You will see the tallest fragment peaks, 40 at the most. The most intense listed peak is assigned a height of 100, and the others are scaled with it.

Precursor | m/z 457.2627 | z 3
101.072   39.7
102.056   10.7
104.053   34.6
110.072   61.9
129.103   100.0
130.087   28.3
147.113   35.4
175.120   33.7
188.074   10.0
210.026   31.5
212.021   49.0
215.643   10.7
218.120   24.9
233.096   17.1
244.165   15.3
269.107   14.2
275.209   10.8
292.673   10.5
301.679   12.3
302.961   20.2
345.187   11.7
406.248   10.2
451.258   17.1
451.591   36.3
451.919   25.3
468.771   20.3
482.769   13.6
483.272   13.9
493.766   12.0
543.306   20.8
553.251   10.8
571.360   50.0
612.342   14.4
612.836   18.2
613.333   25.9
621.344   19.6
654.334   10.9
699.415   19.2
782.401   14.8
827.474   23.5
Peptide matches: {"SRTILQQHMKK": 0.99}
Theoretical neutral mass: 1368.7660 Da
Error: +0.2 ppm
Matched intensity: 61%
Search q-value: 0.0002
Neutral mass: 1368.766 Da
Annotation: 147.113 [y1]; 275.209 [y2]; 406.248 [y3]; 543.306 [y4]; 345.187 [b3]; 571.360 [b5]; 699.415 [b6]; 827.474 [b7]; 482.769 [b8^2]; 612.342 [b10^2]; 129.103 [y1-H2O]; 130.087 [y1-NH3]; 654.334 [y5-NH3]; 782.401 [y6-NH3]; 451.258 [parent-H2O^3]; 451.591 [parent-NH3^3]; 269.107 [int. HM]; 101.072 [Imm-Q]; 104.053 [Imm-M]; 110.072 [Imm-H]; 483.272 [b8^2 isotope]

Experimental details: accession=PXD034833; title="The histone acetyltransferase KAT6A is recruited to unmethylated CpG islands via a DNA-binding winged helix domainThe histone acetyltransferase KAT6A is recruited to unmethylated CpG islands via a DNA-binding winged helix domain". Source organism: Homo sapiens. Affinity purification–mass spectrometry to identify interaction partners of the histone acetyltransferase KAT6A. FLAG-HA-tagged wild-type KAT6A, a winged helix WH1 KQ-AA DNA-binding mutant and a FLAG-HA-GFP control were stably expressed in HEK293 cells and immunoprecipitated, in biological triplicates. Recorded for this sample: strain: HEK293; material: cells; extract: FLAG immunoprecipitation. Proteolytic enzyme: trypsin. The instrument was Q Exactive HF, and the fragmentation method was HCD.